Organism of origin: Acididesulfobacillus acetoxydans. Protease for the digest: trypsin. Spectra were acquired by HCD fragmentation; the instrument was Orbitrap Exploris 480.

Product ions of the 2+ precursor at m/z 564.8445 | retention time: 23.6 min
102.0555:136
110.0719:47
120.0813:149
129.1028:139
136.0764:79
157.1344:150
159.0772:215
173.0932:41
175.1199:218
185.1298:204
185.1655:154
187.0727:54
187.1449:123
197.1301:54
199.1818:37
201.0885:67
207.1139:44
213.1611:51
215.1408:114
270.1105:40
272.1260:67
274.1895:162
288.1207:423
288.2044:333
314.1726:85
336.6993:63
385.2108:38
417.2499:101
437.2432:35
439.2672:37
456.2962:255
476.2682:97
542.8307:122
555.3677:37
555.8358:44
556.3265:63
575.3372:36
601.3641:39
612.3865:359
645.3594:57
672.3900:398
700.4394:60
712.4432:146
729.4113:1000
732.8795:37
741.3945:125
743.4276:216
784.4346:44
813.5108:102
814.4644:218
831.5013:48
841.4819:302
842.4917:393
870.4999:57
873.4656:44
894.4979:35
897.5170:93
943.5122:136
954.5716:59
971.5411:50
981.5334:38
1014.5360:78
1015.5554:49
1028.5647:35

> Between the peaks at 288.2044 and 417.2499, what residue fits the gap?
The residue mass of glutamate (E) is 129.0426, which matches the gap of 129.0455.

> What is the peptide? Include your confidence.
{"TLLRLDEIR": "99%"}

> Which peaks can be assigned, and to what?
102.0555: imm(E), 175.1199: y1+, 187.1449: a2+, 197.1301: b2-H2O+, 215.1408: b2+, 288.2044: y2+, 417.2499: y3+, 555.8358: precursor-H2O++, 556.3265: precursor-NH3++, 645.3594: y5+, 712.4432: b6+, 784.4346: y6-NH3+, 841.4819: b7+, 897.5170: y7-NH3+, 954.5716: b8+
Looks chimeric with: LAEAMGVPALR (2+), giving 185.1298: b2+, 314.1726: b3+, 385.2108: b4+, 456.2962: y4+, 555.3677: y5+, 612.3865: y6+, 743.4276: y7+, 814.4644: y8+, 943.5122: y9+